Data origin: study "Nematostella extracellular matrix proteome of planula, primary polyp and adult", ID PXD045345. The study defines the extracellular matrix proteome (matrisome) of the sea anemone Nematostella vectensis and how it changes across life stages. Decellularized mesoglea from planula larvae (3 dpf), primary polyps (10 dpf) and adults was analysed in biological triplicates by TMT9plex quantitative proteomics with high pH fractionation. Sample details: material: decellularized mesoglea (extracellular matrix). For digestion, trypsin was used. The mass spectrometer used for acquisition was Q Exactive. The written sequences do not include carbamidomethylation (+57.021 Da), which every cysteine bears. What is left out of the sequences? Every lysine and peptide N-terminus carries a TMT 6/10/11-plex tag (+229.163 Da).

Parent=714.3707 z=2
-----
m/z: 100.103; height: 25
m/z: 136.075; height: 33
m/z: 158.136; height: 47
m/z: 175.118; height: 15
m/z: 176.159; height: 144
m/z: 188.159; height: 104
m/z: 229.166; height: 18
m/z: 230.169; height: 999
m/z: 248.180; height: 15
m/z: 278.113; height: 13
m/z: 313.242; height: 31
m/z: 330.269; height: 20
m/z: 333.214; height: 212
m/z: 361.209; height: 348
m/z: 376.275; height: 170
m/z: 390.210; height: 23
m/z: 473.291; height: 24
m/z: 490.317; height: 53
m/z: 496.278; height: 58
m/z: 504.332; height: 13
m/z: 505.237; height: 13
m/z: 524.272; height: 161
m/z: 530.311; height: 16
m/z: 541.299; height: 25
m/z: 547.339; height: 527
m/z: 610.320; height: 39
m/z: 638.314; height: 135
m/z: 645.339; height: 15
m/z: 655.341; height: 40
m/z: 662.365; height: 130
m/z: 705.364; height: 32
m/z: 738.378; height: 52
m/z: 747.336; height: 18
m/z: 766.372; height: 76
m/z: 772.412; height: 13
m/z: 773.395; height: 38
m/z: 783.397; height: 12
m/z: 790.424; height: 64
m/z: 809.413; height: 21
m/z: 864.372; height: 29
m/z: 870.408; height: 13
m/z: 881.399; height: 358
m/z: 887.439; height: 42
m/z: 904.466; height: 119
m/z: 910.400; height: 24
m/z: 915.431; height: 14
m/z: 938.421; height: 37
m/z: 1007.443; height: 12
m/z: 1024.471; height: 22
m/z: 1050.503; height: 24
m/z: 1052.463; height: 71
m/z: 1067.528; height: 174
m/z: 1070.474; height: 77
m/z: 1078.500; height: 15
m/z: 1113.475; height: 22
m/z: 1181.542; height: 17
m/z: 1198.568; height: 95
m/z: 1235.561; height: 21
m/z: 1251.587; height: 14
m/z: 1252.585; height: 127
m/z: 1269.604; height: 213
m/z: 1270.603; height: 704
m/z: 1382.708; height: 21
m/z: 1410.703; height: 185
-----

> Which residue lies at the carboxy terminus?
K = lysine.

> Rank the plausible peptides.
1. MYNQDGNK, 99%

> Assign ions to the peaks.
230.169: tag ion, 547.339: y3, 881.399: b5, 361.209: b1, 333.214: a1, 1067.528: y7, 376.275: y1, 524.272: b2, 638.314: b3, 662.365: y4, 904.466: y6, 766.372: b4, 1052.463: b7, 790.424: y5, 496.278: a2, 490.317: y2, 738.378: a4, 887.439: y6-NH3, 610.320: a3, 773.395: y5-NH3, 938.421: b6, 136.075: immonium Y, 705.364: p-H2O^2+, 864.372: b5-NH3, 473.291: y2-NH3, 1050.503: y7-NH3, 1024.471: a7, 530.311: y3-NH3, 645.339: y4-NH3, 772.412: y5-H2O, 278.113: int YN

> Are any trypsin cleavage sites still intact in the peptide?
No site was missed.

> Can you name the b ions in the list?
b1, b2, b3, b4, b5, b6 and b7.

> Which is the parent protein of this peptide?
Endothelin-converting enzyme 1 (NEMVEDRAFT_v1g105766, A7S632), residues 536 to 543.

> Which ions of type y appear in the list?
y1, y2, y3, y4, y5, y6 and y7.